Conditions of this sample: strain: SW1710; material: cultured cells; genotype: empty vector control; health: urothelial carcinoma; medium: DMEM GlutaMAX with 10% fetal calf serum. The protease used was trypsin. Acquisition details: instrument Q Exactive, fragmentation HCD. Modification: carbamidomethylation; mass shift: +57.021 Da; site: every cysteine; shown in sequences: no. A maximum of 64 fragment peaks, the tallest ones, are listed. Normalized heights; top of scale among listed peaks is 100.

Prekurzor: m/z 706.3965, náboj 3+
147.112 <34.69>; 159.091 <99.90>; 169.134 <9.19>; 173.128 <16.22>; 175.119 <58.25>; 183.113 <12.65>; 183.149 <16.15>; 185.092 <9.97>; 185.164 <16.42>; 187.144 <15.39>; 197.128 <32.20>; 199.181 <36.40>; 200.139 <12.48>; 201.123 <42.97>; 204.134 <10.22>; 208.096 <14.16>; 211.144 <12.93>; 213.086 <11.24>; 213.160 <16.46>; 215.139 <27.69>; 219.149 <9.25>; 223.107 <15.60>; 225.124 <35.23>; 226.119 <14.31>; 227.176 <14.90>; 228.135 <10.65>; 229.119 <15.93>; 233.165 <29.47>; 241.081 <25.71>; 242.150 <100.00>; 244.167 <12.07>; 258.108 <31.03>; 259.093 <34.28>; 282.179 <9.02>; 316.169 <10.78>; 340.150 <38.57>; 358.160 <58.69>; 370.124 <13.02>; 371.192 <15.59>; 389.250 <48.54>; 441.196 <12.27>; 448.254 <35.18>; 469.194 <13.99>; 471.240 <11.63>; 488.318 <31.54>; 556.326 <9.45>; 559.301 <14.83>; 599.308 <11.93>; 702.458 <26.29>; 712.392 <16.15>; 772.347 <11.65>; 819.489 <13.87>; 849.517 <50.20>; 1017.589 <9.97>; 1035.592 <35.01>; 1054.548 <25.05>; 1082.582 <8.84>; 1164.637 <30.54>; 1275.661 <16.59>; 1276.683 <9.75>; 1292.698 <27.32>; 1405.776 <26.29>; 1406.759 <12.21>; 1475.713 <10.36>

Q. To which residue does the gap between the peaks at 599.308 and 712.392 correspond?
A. The observed gap, 113.084, agrees with the residue mass of leucine or isoleucine (L/I), 113.084.

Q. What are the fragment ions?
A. {"y1": 147.112, "y3": 389.250, "y4": 488.318, "y6": 702.458, "y7": 849.517, "y8": 1035.592, "y9": 1164.637, "y10": 1292.698, "y11": 1405.776, "b2": 242.150, "b3": 371.192, "b5": 599.308, "b6": 712.392, "b9": 1082.582, "y8-H2O": 1017.589, "y10-NH3": 1275.661, "b2-NH3": 225.124, "int. VL-CO": 185.164, "int. TL-CO": 187.144, "int. TL-H2O": 197.128, "int. LI-CO": 199.181, "int. EV-CO": 201.123, "int. VL": 213.160, "int. TL": 215.139, "int. LI": 227.176, "int. EV": 229.119, "int. EE-H2O": 241.081, "int. QE": 258.108, "int. EE": 259.093, "int. EEV-H2O": 340.150, "int. EEV": 358.160, "Imm-W": 159.091}

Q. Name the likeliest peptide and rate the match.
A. LQEEVLIQEWFTLVNKK, probability 0.99

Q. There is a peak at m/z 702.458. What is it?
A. m/z 702.458: y6, the last 6 residues (TLVNKK), charge 1+.

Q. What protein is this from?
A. EH domain-binding protein 1-like protein 1 (EHBP1L1, Q8N3D4), residues 1399 to 1415.